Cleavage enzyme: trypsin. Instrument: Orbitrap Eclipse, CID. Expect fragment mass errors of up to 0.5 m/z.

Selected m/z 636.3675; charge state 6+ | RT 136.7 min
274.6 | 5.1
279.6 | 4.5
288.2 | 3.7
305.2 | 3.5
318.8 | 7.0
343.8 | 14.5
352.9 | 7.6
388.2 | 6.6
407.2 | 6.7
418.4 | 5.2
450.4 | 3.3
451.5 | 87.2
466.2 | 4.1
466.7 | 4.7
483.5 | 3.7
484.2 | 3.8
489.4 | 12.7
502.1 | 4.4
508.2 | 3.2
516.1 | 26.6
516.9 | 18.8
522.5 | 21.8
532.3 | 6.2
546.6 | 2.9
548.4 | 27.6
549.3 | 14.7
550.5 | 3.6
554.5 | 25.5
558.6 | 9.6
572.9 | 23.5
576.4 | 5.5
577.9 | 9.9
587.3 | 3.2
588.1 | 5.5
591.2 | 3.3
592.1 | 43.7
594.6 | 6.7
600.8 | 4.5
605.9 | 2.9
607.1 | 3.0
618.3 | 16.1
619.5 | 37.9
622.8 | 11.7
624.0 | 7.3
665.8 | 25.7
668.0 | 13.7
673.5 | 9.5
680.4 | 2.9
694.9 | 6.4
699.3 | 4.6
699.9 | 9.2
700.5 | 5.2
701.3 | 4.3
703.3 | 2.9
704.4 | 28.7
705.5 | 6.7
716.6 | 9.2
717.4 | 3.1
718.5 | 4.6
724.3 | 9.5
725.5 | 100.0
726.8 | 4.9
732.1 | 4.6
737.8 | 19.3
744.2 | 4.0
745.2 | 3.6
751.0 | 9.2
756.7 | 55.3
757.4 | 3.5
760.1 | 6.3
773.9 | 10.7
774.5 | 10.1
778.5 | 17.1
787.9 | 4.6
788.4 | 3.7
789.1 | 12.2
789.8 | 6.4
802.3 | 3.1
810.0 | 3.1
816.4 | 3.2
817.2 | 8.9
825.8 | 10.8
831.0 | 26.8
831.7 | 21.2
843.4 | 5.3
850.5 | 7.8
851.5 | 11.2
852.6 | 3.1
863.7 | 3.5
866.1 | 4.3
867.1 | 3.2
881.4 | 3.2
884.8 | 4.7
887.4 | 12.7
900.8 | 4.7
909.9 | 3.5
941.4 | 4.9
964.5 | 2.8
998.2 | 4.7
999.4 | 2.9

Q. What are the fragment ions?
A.
  451.5 y1
  522.5 y2
  725.5 y10 2+
  737.8 y15 3+
  756.7 y16 3+
  418.4 b1
  489.4 b2
  576.4 b3
  704.4 b4
  831.0 b14 2+
  619.5 y3-NH3
  548.4 a3
  705.5 b4 13C

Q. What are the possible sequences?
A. [TMTpro]-LASQPDVDGFLVGGASLK[TMTpro]PEFVDIINAK[TMTpro] 99%

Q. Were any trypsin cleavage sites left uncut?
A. No, none.

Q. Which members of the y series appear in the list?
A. y1, y2, y10, y15 and y16.